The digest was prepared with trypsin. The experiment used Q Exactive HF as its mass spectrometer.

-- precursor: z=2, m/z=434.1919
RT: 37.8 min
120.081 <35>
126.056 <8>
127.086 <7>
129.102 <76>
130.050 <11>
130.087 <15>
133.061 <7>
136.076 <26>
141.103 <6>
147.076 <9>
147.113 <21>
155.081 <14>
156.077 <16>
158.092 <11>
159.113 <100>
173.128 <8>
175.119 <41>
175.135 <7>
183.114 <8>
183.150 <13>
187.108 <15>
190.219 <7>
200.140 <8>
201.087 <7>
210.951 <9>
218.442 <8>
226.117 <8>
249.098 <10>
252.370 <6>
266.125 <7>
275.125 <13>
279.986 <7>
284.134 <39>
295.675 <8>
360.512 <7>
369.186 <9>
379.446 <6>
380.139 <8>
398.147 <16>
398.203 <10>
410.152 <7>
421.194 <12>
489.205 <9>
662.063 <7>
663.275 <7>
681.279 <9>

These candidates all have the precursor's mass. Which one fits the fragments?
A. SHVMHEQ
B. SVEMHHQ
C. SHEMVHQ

B.

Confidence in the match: 95%
Ion assignments: 147.076: y1 | 284.134: y2 | 421.194: y3 | 681.279: y5 | 187.108: b2 | 130.050: y1-NH3 | 266.125: y2-H2O | 159.113: a2 | 380.139: EMH-H2O internal | 398.147: EMH internal